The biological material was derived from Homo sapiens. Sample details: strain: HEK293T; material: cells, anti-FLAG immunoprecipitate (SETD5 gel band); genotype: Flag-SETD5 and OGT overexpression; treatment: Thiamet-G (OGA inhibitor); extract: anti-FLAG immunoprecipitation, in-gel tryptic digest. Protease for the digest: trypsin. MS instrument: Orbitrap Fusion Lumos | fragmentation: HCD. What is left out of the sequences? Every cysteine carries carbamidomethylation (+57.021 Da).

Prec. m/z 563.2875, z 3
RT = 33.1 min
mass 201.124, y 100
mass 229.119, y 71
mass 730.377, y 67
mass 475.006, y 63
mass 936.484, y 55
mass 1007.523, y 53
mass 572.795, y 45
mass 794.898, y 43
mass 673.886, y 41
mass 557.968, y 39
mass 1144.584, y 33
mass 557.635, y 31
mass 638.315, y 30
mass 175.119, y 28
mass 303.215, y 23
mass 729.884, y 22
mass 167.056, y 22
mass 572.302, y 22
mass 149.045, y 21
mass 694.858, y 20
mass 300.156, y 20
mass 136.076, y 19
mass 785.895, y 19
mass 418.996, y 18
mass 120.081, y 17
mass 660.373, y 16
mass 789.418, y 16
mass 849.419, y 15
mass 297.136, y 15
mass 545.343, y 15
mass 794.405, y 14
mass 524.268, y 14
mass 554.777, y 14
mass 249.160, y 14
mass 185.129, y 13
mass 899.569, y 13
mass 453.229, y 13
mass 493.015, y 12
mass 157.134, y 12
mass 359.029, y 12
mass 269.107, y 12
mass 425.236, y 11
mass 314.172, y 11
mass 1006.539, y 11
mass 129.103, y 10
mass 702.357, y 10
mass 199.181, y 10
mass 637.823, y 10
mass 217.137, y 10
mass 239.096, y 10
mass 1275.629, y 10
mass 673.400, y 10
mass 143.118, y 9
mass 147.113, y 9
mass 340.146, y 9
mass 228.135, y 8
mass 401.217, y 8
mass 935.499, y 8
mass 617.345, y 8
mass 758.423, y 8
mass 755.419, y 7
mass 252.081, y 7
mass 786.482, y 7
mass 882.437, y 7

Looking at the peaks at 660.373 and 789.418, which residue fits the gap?
The two peaks differ by 129.045; this matches glutamate (E), residue mass 129.043.

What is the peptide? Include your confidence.
VEAIMHAFEN[Deamidated]LEKR, probability 99%

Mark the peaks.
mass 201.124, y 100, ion a2
mass 229.119, y 71, ion b2
mass 730.377, y 67, ion y12^2+
mass 475.006, y 63, ion n/a
mass 936.484, y 55, ion y7
mass 1007.523, y 53, ion y8
mass 572.795, y 45, ion y9^2+
mass 794.898, y 43, ion y13^2+
mass 673.886, y 41, ion n/a
mass 557.968, y 39, ion n/a
mass 1144.584, y 33, ion y9
mass 557.635, y 31, ion n/a
mass 638.315, y 30, ion y10^2+
mass 175.119, y 28, ion y1
mass 303.215, y 23, ion y2
mass 729.884, y 22, ion n/a
mass 167.056, y 22, ion n/a
mass 572.302, y 22, ion n/a
mass 149.045, y 21, ion n/a
mass 694.858, y 20, ion y11^2+
mass 300.156, y 20, ion b3
mass 136.076, y 19, ion n/a
mass 785.895, y 19, ion y13-H2O^2+
mass 418.996, y 18, ion n/a
mass 120.081, y 17, ion imm. F
mass 660.373, y 16, ion y5
mass 789.418, y 16, ion y6
mass 849.419, y 15, ion n/a
mass 297.136, y 15, ion n/a
mass 545.343, y 15, ion y4
mass 794.405, y 14, ion n/a
mass 524.268, y 14, ion n/a
mass 554.777, y 14, ion n/a
mass 249.160, y 14, ion n/a
mass 185.129, y 13, ion internal AI
mass 899.569, y 13, ion n/a
mass 453.229, y 13, ion internal AIMH
mass 493.015, y 12, ion n/a
mass 157.134, y 12, ion internal AI-CO
mass 359.029, y 12, ion n/a
mass 269.107, y 12, ion internal MH
mass 425.236, y 11, ion n/a
mass 314.172, y 11, ion internal EAI
mass 1006.539, y 11, ion n/a
mass 129.103, y 10, ion n/a
mass 702.357, y 10, ion n/a
mass 199.181, y 10, ion n/a
mass 637.823, y 10, ion n/a
mass 217.137, y 10, ion n/a
mass 239.096, y 10, ion n/a
mass 1275.629, y 10, ion y10
mass 673.400, y 10, ion n/a
mass 143.118, y 9, ion n/a
mass 147.113, y 9, ion n/a
mass 340.146, y 9, ion internal MHA
mass 228.135, y 8, ion n/a
mass 401.217, y 8, ion n/a
mass 935.499, y 8, ion n/a
mass 617.345, y 8, ion n/a
mass 758.423, y 8, ion n/a
mass 755.419, y 7, ion n/a
mass 252.081, y 7, ion n/a
mass 786.482, y 7, ion n/a
mass 882.437, y 7, ion n/a

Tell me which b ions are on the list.
b2 and b3.

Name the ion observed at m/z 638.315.
m/z 638.315 = y10^2+; the last 10 residues (MHAFENLEKR), charge 2+.

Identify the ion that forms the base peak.
The identity of the m/z 201.124 peak is a2: the first 2 residues (VE), charge 1+, minus CO.